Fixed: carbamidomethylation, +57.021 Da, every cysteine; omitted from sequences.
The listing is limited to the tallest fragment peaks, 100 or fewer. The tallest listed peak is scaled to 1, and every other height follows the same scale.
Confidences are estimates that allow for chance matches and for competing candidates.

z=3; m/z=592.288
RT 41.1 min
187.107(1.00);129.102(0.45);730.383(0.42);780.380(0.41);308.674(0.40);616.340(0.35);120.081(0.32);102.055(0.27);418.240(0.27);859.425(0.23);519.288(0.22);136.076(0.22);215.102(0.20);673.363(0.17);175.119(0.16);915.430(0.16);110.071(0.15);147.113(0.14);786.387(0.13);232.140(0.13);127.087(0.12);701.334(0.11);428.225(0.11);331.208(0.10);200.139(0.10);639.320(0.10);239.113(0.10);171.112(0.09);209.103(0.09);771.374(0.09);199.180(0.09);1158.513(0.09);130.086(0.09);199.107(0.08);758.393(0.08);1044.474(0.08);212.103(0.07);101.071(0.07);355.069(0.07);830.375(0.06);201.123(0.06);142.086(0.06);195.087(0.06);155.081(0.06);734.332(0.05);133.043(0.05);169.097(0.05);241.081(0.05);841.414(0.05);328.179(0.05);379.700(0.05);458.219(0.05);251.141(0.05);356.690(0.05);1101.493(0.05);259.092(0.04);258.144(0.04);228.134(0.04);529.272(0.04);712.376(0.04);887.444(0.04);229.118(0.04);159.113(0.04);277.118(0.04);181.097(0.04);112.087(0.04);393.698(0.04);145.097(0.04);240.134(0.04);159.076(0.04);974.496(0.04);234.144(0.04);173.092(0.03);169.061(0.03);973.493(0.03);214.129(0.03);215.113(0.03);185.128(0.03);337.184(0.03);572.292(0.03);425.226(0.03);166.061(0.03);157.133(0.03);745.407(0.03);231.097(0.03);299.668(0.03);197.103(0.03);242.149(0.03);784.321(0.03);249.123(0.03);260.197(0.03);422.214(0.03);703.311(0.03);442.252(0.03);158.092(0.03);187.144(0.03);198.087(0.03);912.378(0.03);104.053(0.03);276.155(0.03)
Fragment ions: y1 +R at 175.119, y2 +G at 232.140, y3 +V at 331.208, y4 +S at 418.240, y5 +T at 519.288, y6 +P at 616.340, y6^2+ at 308.674, y7 +G at 673.363, y7^2+ at 337.184, y8 +G at 730.383, y9 +E at 859.425, y15^2+ at 780.380, b2 +DV at 215.102, b4 +GR at 428.225, b6 +PN at 639.320, b7 +F at 786.387, b7^2+ at 393.698, b8 +E at 915.430, b8^2+ at 458.219, b9 +E at 1044.474, b10 +G at 1101.493, b11 +G at 1158.513, y1-17 at 158.092, y2-18 at 214.129, y2-17 at 215.113, y5-18^2+ at 251.141, y6-18^2+ at 299.668, y7-18^2+ at 328.179, y8-18 at 712.376, y8-18^2+ at 356.690, y9-18 at 841.414, y15-18^2+ at 771.374, a2 at 187.107, a7 at 758.393, internal GP-28 at 127.087, internal GP at 155.081, internal PT-28 at 171.112, internal PT-18 at 181.097, internal PT at 199.107, internal PN at 212.103, internal EE-28 at 231.097, internal EE-18 at 241.081, internal FE-28 at 249.123, internal EE at 259.092, internal FE at 277.118, internal GRPN at 425.226, E immonium at 102.055, R-17 immonium at 112.087, F immonium at 120.081
Assignment: DVGRPNFEEGGPTSVGR isolated at M+1
Assignment confidence: very likely
Modified residues: none
Bond coverage: 13 of 16
Protein: GRB10-interacting GYF protein 2 (GIGYF2, Q6Y7W6)
Species: Homo sapiens
Neutral mass: 1773.842 Da (M+1 peak)
Residues whose order the peaks leave open: D1-V2, G3-R4, P5-N6

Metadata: Sample source (organism): Homo sapiens. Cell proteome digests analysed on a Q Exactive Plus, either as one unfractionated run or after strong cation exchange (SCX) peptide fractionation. Recorded for this sample: method: strong cation exchange fractionation; extract: strong cation exchange peptide fraction; fraction: SCX fraction 5. The proteins had been digested by trypsin. Fragmentation: HCD.